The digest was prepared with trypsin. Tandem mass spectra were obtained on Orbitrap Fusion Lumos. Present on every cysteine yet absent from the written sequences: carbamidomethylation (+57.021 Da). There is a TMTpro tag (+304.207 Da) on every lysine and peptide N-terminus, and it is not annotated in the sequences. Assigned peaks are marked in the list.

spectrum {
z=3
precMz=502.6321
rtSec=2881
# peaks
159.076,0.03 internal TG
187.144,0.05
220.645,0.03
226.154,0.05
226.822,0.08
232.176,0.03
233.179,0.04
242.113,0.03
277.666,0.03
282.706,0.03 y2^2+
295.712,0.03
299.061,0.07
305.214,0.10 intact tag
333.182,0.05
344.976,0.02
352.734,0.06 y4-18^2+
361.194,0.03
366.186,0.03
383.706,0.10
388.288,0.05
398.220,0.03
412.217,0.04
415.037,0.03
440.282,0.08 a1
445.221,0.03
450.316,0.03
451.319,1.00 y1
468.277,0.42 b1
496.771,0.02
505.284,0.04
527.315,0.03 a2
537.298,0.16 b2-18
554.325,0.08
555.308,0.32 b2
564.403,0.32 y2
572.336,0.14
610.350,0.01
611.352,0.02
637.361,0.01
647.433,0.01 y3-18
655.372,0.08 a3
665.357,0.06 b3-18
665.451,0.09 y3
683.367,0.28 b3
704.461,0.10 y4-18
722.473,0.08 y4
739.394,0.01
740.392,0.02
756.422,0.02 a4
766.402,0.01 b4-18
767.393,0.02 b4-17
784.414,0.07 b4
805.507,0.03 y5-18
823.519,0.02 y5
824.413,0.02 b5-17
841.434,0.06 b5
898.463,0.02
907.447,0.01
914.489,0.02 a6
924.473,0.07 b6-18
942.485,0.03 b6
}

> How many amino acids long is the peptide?
8 residues.

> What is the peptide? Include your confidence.
  YSQTGTLK	very high, 99%

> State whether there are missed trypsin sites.
Zero.

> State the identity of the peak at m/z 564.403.
That peak, m/z 564.403, is y2: the last 2 residues (LK), charge 1+.